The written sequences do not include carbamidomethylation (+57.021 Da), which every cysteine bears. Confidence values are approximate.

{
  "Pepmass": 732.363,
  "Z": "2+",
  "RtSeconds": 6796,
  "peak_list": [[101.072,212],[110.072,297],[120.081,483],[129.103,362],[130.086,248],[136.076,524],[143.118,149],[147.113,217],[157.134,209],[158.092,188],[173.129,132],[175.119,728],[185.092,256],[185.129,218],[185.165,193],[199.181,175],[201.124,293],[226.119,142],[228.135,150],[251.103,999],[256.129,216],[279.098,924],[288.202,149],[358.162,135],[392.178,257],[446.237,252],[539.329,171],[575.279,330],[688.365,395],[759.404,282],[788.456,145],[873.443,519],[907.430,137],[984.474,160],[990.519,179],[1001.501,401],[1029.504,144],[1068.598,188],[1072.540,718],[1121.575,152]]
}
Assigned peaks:
  175.119 y1
  446.237 y4
  575.279 y5
  688.365 y6
  759.404 y7
  873.443 y8
  1001.501 y9
  1072.540 y10
  279.098 b2
  392.178 b3
  158.092 y1-NH3
  984.474 y9-NH3
  251.103 a2
  157.134 int(IA-CO)
  185.129 int(IA)
  101.072 immonium Q
  136.076 immonium Y
Leading candidate: N(deam)YIAQNAIEAAER (99%)
Mods: deamidation on N1 | Elemental formula: C62H98N18O23 | Bonds covered: 9 of 12 | Protein: Protein adenylyltransferase SelO, mitochondrial (SELENOO, Q9BVL4) | Taxon: Homo sapiens | Neutral mass: 1462.711 Da | Stretches of unproven order: N1-Y2, A10-E12

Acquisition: In terms of species, the sample is from Homo sapiens. Digest: trypsin. Acquired with HCD fragmentation.